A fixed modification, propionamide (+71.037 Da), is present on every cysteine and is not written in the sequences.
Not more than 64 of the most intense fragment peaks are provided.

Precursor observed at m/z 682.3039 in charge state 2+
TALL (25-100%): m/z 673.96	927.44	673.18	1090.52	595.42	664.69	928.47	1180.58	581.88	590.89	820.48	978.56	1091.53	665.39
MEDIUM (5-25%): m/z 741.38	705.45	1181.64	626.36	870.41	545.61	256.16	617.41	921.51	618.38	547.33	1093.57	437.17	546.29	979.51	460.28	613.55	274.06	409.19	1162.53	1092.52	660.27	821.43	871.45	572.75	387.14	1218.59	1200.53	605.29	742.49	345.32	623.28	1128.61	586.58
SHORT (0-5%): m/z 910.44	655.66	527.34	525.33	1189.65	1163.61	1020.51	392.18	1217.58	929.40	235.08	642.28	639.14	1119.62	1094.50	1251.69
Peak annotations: 256.16: b3-H2O | 274.06: b3 | 409.19: a4 | 437.17: b4 | 525.33: y4 | 595.42: y10 2+ | 605.29: b6-H2O | 623.28: b6 | 626.36: y5 | 673.18: precursor-H2O 2+ | 741.38: y6 | 742.49: y6 M+1 | 870.41: y7 | 871.45: y7 M+1 | 910.44: y8-NH3 | 927.44: y8 | 928.47: y8 M+1 | 1090.52: y9 | 1091.53: y9 M+1 | 1189.65: y10 | 1200.53: b11-NH3 | 1217.58: b11
Sequences that fit:
* SSVYGEDTNTYK: 0.99
Modifications: none | Chemical formula: C58H86N14O24 | Explained intensity: 44% | Backbone bonds with an ion: 8 of 11 | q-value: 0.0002 | Measured neutral mass: 1362.593 Da | Stretches of unproven order: N9-Y11

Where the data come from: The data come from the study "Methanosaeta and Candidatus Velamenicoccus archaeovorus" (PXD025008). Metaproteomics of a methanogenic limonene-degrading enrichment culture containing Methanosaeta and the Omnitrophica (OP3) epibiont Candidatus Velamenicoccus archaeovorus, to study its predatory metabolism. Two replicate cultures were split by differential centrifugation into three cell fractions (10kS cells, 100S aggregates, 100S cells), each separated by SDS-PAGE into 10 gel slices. The sample: run type: fraction series; organism: Methanosaeta and Candidatus Velamenicoccus archaeovorus (enrichment culture); material: cells; medium: methanogenic medium with limonene as carbon source; extract: 10 000 S pellet (10kS cells); fraction: gel slice 02. Cleaved with trypsin. Fragment spectra were generated by CID and measured on LTQ Orbitrap Velos. Fragment masses are of low resolution, good to about 0.5 m/z.